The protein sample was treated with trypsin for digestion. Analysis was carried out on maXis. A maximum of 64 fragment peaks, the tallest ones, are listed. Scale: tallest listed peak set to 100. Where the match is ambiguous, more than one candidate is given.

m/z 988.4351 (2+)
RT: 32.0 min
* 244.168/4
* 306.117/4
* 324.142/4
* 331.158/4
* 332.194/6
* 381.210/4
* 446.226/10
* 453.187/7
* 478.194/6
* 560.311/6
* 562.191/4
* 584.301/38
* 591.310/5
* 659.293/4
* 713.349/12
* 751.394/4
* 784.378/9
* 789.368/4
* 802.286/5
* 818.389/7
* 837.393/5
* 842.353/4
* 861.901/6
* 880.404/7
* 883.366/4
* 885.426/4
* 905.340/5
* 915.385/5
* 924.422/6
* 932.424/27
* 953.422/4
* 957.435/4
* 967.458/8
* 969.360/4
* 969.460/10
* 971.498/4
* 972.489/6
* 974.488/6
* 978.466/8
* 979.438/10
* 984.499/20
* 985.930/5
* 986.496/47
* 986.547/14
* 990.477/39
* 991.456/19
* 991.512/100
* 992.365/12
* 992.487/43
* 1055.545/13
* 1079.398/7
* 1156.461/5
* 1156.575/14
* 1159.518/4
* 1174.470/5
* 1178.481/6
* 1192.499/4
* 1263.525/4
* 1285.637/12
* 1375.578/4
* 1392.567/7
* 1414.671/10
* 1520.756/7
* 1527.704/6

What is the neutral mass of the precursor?
Neutral mass = 2 × (m/z − 1.00728) = 1974.856 Da.

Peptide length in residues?
A total of 18 residues.

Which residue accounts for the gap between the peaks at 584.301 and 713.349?
Difference 129.048, in line with glutamate (E) (residue mass 129.043).

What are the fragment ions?
y2+ +PK = 244.168 | y5+ +PNE = 584.301 | y6+ +E = 713.349 | y7+ +A = 784.378 | y9+ +SL = 984.499 | y10+ +A = 1055.545 | y11+ +T = 1156.575 | y12+ +E = 1285.637 | y13+ +E = 1414.671 | y16++ +SEE = 880.404 | b5+ = 562.191 | b9+ = 992.365 | b10+ +S = 1079.398 | b11+ +L = 1192.499 | b12+ +A = 1263.525 | b13+ +E = 1392.567 | y9-NH3+ = 967.458 | b7-H2O+ = 802.286 | b11-H2O+ = 1174.470 | p-H2O++ = 979.438

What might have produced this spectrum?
{"SESEEEETASLAEPNEPK": "99%"}

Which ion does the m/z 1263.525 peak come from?
m/z 1263.525, ion b12+, the first 12 residues (SESEEEETASLA), charge 1+.